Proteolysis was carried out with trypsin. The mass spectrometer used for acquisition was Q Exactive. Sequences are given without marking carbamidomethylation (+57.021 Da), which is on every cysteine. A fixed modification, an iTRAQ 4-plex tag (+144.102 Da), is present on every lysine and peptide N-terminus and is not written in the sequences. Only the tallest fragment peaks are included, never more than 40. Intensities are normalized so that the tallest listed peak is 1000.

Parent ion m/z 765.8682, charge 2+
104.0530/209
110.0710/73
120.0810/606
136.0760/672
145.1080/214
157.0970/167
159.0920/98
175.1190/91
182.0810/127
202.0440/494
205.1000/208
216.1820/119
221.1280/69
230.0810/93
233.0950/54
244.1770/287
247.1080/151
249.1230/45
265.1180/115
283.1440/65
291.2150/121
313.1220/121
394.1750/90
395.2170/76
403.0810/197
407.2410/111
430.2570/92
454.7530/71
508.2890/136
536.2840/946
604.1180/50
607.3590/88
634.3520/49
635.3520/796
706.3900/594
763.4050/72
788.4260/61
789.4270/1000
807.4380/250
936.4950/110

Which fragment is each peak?
182.0810	y1 +Y
313.1220	y2 +M
244.1770	b1 +V
407.2410	b2 +Y
536.2840	b3 +E
635.3520	b4 +V
706.3900	b5 +A
807.4380	b6 +T
789.4270	b6-18
936.4950	b7-18
216.1820	a1
508.2890	a3
607.3590	a4
205.1000	int TM-28
221.1280	int TF-28
233.0950	int TM
247.1080	int YT-18
249.1230	int TF
265.1180	int YT
104.0530	immonium M
120.0810	immonium F
136.0760	immonium Y
145.1080	tag ion

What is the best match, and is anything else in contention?
VYEVATFYTMY (0.99)

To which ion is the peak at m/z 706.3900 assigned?
m/z 706.3900 = b5; the first 5 residues (VYEVA), charge 1+.

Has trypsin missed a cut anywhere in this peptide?
No missed cleavages.

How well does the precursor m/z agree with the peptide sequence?
The computed m/z is 765.8690; the error is therefore -1.0 ppm.

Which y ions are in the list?
y1 and y2.